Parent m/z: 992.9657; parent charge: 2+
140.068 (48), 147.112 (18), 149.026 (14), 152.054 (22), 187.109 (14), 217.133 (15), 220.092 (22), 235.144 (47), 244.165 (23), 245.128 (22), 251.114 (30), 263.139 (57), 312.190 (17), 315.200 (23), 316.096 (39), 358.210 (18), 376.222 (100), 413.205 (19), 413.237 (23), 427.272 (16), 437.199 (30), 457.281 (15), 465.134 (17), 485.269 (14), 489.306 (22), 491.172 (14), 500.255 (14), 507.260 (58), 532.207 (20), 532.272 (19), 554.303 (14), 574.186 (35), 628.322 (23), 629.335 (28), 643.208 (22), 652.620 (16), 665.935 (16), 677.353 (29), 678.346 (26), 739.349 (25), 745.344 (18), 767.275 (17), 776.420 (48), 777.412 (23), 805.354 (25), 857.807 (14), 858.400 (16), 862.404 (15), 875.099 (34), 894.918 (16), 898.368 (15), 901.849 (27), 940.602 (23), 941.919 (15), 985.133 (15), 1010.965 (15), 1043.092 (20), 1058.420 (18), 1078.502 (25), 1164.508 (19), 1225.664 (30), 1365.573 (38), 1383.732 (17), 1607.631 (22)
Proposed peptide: YVLMLDGDGTYEPTDAPK
Match probability: 99%
Molecular formula: C88H133N19O31S; Monoisotopic mass: 1983.9136 Da; Mass error: +1.7 ppm; Share of listed intensity explained: 33%; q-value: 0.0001; Source protein: Glycosyl transferase (gtl, I3R4X6); Protein positions: 80-97
Marked peaks:
y1	147.112
a2	235.144
y2	244.165
b2-H2O	245.128
b2	263.139
y3	315.200
b3-H2O	358.210
b3	376.222
y4-NH3	413.205
int. VLML	457.281
b4	507.260
y6	628.322
y15^2	805.354
y10	1078.502
y13	1365.573

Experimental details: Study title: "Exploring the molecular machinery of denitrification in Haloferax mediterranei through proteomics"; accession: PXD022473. The sample material stems from Haloferax mediterranei ATCC 33500. Cleaved with trypsin. The data were collected using CID fragmentation.